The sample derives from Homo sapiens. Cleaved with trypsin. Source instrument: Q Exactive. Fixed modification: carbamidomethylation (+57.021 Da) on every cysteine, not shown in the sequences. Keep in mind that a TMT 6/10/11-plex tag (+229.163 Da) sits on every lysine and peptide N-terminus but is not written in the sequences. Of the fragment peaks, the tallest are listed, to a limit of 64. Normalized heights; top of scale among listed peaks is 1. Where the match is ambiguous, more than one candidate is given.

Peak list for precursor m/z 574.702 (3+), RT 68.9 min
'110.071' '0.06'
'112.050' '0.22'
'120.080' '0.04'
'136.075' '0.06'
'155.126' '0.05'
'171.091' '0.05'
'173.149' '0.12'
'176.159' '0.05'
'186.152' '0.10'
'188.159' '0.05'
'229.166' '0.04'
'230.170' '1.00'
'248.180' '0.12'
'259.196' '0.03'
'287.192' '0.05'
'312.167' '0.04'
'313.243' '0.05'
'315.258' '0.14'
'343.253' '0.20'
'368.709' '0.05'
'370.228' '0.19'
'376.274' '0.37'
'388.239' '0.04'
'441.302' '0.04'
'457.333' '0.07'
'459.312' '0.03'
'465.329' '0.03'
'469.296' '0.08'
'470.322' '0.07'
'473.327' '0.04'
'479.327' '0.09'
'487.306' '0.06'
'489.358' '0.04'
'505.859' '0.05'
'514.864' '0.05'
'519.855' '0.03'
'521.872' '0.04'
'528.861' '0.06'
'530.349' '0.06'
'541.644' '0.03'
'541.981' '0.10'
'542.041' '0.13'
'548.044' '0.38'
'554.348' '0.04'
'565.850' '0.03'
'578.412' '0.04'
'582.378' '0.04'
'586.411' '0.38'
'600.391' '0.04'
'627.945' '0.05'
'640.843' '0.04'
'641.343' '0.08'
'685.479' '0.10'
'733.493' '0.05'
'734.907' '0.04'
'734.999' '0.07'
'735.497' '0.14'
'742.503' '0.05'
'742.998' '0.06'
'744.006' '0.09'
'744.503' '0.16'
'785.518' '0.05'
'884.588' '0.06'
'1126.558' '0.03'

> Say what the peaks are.
230.170 = tag ion, 259.196 = a1, 287.192 = b1, 370.228 = b2-H3PO4, 376.274 = y1, 469.296 = b3-H3PO4, 470.322 = b5-H3PO4^2, 489.358 = y2, 519.855 = b6-H3PO4^2, 521.872 = y5^2, 542.041 = parent-H3PO4^3, 578.412 = y6^2, 582.378 = b4-H3PO4, 586.411 = y3, 627.945 = y7^2, 685.479 = y4

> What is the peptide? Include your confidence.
{"GT(+79.97)VIKVPLK": "99%"}